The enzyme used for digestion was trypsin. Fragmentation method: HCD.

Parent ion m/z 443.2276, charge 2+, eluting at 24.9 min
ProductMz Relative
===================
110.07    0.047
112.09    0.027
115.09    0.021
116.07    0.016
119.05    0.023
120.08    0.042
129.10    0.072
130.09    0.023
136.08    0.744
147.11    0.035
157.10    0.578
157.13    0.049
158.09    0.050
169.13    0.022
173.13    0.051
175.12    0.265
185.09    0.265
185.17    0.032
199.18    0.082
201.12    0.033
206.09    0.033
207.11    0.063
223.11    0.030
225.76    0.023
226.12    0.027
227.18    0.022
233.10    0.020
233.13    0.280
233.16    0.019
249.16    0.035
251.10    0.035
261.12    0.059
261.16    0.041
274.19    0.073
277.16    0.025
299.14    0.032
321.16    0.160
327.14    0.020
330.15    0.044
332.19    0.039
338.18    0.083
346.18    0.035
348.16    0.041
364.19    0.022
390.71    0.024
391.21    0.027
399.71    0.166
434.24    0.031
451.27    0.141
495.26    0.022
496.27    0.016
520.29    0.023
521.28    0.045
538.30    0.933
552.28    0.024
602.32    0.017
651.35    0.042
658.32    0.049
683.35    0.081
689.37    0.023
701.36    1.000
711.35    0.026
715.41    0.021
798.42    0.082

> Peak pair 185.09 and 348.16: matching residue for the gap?
A difference of 163.07 is observed; it matches tyrosine (Y), residue mass 163.06.

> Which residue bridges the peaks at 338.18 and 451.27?
With a residue mass of 113.08, leucine or isoleucine (L/I) matches the gap of 113.09.

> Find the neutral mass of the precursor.
First m/z − 1.00728, then × 2: 884.441 Da.

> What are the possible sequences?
{"SPYSLYR": "secure"}

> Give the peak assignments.
y1 (175.12), y2 (338.18), y3 (451.27), y4 (538.30), y5 (701.36), y6 (798.42), y6++ (399.71), b2 (185.09), b3 (348.16), y1-NH3 (158.09), y2-NH3 (321.16), y3-NH3 (434.24), y4-H2O (520.29), y4-NH3 (521.28), y5-H2O (683.35), y6-H2O++ (390.71), b3-H2O (330.15), a2 (157.10), SL-CO internal (173.13), SL internal (201.12), YS-CO internal (223.11), PY-CO internal (233.13), LY-CO internal (249.16), YS internal (251.10), PY internal (261.12), LY internal (277.16), YSL-H2O internal (346.18), YSL internal (364.19), imm(R-NH3) (112.09), imm(Y) (136.08)